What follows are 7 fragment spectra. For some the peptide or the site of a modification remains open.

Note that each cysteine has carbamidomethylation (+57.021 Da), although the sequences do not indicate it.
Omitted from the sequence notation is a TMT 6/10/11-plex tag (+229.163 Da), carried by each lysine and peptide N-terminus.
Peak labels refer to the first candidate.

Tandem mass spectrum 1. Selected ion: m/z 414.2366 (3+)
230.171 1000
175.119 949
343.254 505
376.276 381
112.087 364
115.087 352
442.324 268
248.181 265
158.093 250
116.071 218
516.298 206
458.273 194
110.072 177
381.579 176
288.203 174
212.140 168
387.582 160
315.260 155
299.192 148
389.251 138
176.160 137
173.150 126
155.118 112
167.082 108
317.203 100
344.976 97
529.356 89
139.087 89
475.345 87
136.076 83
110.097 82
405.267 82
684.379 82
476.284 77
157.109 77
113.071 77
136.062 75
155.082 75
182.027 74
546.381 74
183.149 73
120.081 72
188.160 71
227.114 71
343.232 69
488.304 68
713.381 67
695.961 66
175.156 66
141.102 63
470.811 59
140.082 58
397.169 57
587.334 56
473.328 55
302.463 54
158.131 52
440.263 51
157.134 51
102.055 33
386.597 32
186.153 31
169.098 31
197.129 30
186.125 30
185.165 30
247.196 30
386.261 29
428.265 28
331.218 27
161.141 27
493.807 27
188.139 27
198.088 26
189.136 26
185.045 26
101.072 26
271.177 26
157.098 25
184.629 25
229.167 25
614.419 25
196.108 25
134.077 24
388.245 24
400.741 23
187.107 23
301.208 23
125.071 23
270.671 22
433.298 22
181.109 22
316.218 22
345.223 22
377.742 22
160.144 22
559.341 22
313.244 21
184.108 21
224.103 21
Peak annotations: 112.087 (R-NH3 immonium), 157.109 (y1-H2O), 158.093 (y1-NH3), 175.119 (y1), 186.125 (y3-H2O^2+), 230.171 (cleaved tag), 271.177 (y2-NH3), 288.203 (y2), 315.260 (a1), 343.232 (b4^2+), 343.254 (b1), 377.742 (b5-H3PO4^2+), 381.579 (prec-H3PO4^3+), 389.251 (y3), 400.741 (y7-H3PO4^2+), 428.265 (b6-H3PO4^2+), 442.324 (b2), 458.273 (y4-H3PO4), 529.356 (b3)
Likeliest peptide: LVSRS[Phospho]TLR
Reliability: 0.90
Lower-ranked matches: none in contention
Modified residues: phosphorylation on S5; Molecular formula: C47[13C]4H95N15[15N]O17P; Precursor neutral mass: 1239.688 Da

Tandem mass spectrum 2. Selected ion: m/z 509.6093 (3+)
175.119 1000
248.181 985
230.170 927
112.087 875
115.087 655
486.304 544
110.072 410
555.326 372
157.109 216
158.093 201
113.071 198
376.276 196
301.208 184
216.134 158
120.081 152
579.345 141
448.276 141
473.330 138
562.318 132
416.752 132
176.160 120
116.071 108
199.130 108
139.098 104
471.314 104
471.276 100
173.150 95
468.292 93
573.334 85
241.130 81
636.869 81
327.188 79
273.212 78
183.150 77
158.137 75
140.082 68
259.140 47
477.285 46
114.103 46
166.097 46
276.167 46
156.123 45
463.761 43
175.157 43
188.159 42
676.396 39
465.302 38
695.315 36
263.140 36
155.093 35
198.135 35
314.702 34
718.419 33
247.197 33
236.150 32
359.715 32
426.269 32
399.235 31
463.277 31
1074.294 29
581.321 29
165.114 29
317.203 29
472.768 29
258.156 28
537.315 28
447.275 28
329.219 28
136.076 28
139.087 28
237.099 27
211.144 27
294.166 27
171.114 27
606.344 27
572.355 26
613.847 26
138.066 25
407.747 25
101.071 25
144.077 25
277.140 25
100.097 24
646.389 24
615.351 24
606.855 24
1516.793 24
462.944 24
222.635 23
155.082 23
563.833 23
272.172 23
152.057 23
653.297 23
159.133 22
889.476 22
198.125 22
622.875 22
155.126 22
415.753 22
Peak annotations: 112.087 (R-NH3 immonium), 120.081 (F immonium), 157.109 (y1-H2O), 158.093 (y1-NH3), 175.119 (y1), 230.170 (cleaved tag), 258.156 (y2-H2O), 259.140 (y2-NH3), 273.212 (a1), 276.167 (y2), 301.208 (b1), 359.715 (b4^2+), 448.276 (b2), 468.292 (y4-H2O), 486.304 (y4), 555.326 (y5-H3PO4), 562.318 (b3), 653.297 (y5), 718.419 (b4)
Likeliest peptide: AFNRRS[Phospho]PLTR
Reliability: 0.99
Lower-ranked matches: none in contention
Modified residues: phosphorylation on S6; Molecular formula: C60[13C]4H109N21[15N]O19P; Precursor neutral mass: 1525.806 Da

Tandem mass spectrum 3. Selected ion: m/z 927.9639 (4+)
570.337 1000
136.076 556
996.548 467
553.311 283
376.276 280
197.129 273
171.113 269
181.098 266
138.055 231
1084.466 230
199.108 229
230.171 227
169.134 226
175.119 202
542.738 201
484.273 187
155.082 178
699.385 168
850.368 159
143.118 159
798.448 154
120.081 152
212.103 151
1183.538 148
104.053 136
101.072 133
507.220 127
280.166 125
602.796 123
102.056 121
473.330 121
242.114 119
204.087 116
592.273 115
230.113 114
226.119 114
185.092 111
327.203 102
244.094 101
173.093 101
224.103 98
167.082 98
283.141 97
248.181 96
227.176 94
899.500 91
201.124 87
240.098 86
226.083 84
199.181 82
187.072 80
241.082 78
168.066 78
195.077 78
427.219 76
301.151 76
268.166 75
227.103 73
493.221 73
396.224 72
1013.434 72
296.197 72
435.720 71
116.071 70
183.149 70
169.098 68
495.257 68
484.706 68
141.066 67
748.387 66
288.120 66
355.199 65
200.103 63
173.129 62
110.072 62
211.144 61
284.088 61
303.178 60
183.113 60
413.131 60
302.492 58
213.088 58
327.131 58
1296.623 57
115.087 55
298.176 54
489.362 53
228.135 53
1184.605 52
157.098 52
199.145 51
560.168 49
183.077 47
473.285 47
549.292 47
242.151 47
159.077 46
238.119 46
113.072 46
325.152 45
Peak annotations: no ion series assigned
Likeliest peptide: not identified
Precursor neutral mass: 3707.826 Da

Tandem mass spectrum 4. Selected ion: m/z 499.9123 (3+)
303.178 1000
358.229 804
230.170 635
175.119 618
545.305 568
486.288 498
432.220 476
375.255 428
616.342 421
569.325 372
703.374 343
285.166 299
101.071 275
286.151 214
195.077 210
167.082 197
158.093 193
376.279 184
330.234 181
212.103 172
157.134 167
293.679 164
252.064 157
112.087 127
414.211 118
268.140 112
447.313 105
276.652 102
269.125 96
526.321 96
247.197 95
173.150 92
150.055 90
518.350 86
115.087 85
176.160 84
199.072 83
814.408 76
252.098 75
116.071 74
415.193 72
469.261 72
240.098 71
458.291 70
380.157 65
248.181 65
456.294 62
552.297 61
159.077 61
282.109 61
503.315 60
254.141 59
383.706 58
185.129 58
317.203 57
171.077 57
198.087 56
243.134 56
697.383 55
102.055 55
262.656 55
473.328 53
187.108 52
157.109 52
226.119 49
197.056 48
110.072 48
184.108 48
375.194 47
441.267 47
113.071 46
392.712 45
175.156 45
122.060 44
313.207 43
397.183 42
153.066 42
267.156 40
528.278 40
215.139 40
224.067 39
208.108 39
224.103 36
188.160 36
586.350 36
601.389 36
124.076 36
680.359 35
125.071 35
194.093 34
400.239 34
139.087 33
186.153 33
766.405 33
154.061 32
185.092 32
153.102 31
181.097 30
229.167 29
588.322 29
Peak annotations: 101.071 (Q immonium), 102.055 (E immonium), 112.087 (R-NH3 immonium), 157.109 (y1-H2O), 157.134 (int. AL-CO), 158.093 (y1-NH3), 159.077 (int. SA), 175.119 (y1), 185.129 (int. AL), 215.139 (int. LE-CO), 230.170 (cleaved tag), 243.134 (int. LE), 285.166 (y2-H2O), 286.151 (y2-NH3), 303.178 (y2), 330.234 (a1), 358.229 (b1), 414.211 (y3-H2O), 415.193 (y3-NH3), 432.220 (y3), 458.291 (a2), 469.261 (b2-NH3), 486.288 (b2), 528.278 (y4-NH3), 545.305 (y4), 569.325 (b3-H3PO4), 616.342 (y5), 697.383 (b4-H3PO4), 703.374 (y6), 814.408 (y7-NH3)
Likeliest peptide: QQT[Phospho]QSALEQR
Reliability: 0.98
Lower-ranked matches: none in contention
Modified residues: phosphorylation on T3; Molecular formula: C55[13C]4H102N18[15N]O24P; Precursor neutral mass: 1496.715 Da

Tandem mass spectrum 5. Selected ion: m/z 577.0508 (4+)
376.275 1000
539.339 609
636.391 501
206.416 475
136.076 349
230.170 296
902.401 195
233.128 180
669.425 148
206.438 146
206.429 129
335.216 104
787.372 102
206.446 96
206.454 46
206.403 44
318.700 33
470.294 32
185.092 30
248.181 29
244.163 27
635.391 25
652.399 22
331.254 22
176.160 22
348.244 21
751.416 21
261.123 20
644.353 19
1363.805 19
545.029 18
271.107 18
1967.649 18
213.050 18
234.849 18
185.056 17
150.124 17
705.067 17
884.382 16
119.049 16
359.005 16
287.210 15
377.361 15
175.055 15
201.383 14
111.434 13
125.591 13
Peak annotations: no ion series assigned
Likeliest peptide: no confident match
Precursor neutral mass: 2304.174 Da

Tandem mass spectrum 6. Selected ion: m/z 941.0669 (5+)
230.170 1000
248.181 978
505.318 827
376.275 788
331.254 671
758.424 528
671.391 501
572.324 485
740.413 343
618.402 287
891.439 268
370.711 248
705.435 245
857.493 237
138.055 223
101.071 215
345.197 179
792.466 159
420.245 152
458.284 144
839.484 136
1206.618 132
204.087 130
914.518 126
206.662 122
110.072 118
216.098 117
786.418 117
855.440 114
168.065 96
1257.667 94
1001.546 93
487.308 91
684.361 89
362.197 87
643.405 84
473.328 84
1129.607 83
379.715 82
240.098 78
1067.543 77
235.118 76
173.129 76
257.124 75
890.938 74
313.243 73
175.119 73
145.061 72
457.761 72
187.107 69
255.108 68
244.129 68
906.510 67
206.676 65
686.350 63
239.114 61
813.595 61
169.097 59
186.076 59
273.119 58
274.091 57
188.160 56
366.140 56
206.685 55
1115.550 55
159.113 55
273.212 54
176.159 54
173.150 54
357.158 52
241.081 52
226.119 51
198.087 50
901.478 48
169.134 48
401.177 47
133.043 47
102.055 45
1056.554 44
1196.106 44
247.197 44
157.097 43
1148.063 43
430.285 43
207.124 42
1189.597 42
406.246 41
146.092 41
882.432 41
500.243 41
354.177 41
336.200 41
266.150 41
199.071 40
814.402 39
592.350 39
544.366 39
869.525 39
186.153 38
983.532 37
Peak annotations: no ion series assigned
Likeliest peptide: unidentified
Precursor neutral mass: 4700.298 Da

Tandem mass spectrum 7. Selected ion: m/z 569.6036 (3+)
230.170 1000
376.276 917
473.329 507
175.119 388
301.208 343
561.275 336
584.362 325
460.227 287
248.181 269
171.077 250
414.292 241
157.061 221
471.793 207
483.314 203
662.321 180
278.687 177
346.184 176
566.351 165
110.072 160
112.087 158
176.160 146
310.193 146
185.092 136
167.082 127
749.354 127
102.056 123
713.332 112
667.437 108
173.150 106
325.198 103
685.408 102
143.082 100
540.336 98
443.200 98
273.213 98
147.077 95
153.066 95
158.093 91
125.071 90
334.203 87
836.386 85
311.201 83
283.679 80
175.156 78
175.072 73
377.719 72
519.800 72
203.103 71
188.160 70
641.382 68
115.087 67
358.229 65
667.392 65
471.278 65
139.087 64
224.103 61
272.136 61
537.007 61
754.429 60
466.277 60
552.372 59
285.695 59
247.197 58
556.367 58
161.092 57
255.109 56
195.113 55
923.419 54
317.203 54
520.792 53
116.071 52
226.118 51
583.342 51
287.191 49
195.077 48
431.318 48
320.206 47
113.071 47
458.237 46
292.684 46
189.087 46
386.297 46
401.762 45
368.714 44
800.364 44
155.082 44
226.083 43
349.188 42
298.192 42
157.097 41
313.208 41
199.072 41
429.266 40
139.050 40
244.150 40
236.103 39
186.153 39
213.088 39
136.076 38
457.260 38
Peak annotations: no ion series assigned
Likeliest peptide: no reliable match
Precursor neutral mass: 1705.789 Da

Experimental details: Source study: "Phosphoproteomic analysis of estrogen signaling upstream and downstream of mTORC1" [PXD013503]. Source organism: Homo sapiens. The study examines how estrogen signaling in breast cancer cells acts upstream and downstream of mTORC1 by comparing phosphoproteomes of cells treated with estrogen alone or with estrogen plus the mTOR inhibitor rapamycin. The samples were TMT-labelled and pooled, and each run holds all conditions mixed. Note that the instrument was Q Exactive.